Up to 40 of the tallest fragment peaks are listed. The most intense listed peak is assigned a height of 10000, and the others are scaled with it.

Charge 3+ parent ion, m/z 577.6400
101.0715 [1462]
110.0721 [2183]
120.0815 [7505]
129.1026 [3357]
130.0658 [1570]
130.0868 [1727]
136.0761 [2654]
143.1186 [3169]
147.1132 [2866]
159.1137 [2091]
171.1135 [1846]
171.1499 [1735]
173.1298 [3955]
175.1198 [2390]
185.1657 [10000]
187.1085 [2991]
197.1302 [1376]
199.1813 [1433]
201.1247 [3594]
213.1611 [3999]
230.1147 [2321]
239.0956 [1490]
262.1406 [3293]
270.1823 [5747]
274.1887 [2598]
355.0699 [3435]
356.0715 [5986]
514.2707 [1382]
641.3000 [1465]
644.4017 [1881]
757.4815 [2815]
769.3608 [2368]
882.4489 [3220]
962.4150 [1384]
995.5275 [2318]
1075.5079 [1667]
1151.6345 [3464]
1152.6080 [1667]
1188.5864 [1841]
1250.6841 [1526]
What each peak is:
mz,ion
147.1132,y1 +K
262.1406,y2 +D
962.4150,y8
1075.5079,y9 +I
1188.5864,y10 +L
201.1247,b2 +LS
129.1026,y1-H2O
130.0868,y1-NH3
173.1298,a2
101.0715,Imm-Q
110.0721,Imm-H
136.0761,Imm-Y
Rank 1: LSLTQLIDHYGLDDK
Estimated confidence: 90%
Other possibilities: nothing close
Modifications: none
Molecular formula: C77H123N19O26
Mass error: +5.5 ppm
Share of listed intensity explained: 26%
Bond coverage: 6 of 14
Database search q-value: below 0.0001
Taxon: Homo sapiens
Measured neutral mass: 1729.898 Da
Probably mixed in: VLGIVVGVLLQDHDVR (3+), giving y1 175.1198, b2 213.1611, b3 270.1823, y2 274.1887, y5 641.3000, y6 769.3608, y7 882.4489, y8 995.5275, y11 1250.6841

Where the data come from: Organism(s): Homo sapiens. The sample: strain: U-2 OS; material: cells. Digestion protease: trypsin. Instrument: Q Exactive HF (fragmentation by HCD).